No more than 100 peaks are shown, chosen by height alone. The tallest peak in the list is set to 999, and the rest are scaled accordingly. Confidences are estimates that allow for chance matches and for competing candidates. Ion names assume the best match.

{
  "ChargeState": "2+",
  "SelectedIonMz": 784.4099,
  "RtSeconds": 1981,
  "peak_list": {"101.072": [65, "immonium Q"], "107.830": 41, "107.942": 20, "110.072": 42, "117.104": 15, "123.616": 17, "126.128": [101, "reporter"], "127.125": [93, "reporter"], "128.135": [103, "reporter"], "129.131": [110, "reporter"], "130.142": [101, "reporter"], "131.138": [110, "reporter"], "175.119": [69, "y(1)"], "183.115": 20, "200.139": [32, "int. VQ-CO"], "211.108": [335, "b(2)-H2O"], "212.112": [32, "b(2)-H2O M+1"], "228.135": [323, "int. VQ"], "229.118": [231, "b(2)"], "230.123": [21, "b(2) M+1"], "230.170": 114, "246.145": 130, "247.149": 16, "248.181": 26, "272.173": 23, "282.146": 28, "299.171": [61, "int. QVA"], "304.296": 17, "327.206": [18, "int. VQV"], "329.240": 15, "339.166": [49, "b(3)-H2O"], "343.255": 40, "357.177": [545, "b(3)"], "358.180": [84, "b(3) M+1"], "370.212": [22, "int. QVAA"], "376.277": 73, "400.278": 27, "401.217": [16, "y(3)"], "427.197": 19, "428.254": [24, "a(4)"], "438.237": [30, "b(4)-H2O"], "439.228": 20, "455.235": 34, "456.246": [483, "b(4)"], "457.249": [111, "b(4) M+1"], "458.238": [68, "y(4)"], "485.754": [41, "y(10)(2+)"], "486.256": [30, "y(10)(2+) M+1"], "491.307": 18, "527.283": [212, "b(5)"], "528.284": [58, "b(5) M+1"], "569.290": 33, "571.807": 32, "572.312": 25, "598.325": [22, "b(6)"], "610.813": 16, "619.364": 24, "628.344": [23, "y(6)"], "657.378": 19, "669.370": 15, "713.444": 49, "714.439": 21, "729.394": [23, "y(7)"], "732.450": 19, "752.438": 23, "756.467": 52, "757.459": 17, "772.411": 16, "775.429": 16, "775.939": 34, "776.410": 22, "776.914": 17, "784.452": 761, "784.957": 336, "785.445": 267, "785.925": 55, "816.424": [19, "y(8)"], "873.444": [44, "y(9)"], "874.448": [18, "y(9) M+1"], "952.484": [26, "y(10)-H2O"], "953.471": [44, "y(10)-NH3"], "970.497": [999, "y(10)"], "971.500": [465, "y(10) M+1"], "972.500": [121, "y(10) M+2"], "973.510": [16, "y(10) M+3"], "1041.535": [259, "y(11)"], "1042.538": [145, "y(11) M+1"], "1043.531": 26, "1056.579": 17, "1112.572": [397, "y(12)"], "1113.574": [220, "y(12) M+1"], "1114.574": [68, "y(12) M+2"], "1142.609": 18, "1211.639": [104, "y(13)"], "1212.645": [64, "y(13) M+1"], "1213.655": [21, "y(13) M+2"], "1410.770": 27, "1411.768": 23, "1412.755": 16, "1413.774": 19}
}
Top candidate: (ac)-SVQVAAPGSTGLGPER (high, 99%)
Chemical formula: C66H110N20O24
Calculated mass: 1566.8002 Da
Intensity explained: 71%
Protein match: Kinesin light chain 3 (Klc3, Q68G30)
Organism: Rattus norvegicus
Measured neutral mass: 1566.805 Da

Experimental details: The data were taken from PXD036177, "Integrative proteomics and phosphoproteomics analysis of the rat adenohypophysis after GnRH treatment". Source species: Rattus norvegicus. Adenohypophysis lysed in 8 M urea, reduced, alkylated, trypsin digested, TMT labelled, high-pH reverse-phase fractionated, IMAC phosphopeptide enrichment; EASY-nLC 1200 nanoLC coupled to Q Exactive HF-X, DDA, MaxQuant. Experimental condition: material: adenohypophysis; multiplexed conditions: negative control and GnRH (gonadorelin) treated. Peptides were generated by digestion with trypsin. Fragmented using HCD.